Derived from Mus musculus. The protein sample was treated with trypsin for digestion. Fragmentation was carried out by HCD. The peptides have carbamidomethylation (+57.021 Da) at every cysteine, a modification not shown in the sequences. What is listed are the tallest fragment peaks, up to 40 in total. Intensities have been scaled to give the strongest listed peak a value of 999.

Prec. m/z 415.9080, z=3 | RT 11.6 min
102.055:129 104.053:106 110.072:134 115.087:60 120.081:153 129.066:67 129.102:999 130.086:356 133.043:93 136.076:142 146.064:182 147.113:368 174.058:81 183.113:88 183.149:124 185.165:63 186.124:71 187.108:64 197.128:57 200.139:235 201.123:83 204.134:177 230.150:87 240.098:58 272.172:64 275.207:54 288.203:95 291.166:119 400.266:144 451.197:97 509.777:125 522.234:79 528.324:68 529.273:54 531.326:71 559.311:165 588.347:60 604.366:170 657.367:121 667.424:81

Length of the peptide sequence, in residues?
Length: 11 residues.

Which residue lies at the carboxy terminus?
That is lysine (K).

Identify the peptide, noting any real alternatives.
KVIRNIACSGK
Match confidence: high

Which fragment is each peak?
129.102: y1-H2O | 147.113: y1 | 130.086: y1-NH3 | 204.134: y2 | 559.311: y10(2+) | 509.777: y9(2+) | 291.166: y3 | 451.197: y4 | 133.043: imm. C(cam) | 522.234: y5 | 186.124: y2-H2O | 187.108: y2-NH3

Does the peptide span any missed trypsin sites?
Missed cleavage count: 2; located after K1 and R4.

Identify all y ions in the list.
y1, y2, y3, y4, y5, y9 and y10.